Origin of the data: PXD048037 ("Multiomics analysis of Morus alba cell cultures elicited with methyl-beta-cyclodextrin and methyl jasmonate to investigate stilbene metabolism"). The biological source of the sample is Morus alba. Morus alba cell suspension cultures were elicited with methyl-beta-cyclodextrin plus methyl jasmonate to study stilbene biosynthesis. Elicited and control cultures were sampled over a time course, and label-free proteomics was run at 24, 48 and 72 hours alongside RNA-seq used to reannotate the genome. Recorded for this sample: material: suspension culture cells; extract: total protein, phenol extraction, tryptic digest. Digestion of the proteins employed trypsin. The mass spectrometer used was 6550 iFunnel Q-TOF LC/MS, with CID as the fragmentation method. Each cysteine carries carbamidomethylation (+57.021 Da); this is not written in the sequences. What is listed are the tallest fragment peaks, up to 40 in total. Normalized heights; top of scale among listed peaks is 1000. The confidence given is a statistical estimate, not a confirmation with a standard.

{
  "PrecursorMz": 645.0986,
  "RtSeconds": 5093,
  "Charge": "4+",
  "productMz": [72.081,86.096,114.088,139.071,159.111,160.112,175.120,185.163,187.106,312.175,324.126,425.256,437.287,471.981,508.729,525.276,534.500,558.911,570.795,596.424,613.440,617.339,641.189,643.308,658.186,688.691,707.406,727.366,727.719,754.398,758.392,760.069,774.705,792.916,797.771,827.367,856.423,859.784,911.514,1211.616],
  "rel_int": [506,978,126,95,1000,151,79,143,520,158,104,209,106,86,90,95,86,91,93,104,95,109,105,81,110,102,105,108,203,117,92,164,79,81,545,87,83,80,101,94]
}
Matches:
1) SVLVDRPVGGSSIVDGQIELMLHR, probability 85%
2) other, probability 15%
Error: -3.6 ppm | Share of listed intensity explained: 59% | Bond coverage: 7 of 23 | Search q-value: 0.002 | Protein match: Lysosomal alpha-mannosidase (L484_008686, W9R0K3) | Protein positions: 669-692 | Order not fixed by the main ion series: S1-V2, V4-V14, D15-Q17, I18-M21
Fragment ions: 175.120 = y1, 312.175 = y2, 425.256 = y3, 911.514 = y7, 1211.616 = y10, 760.069 = y21(3+), 797.771 = y22(3+), 187.106 = b2, 159.111 = a2, 72.081 = Imm-V, 86.096 = Imm-L/I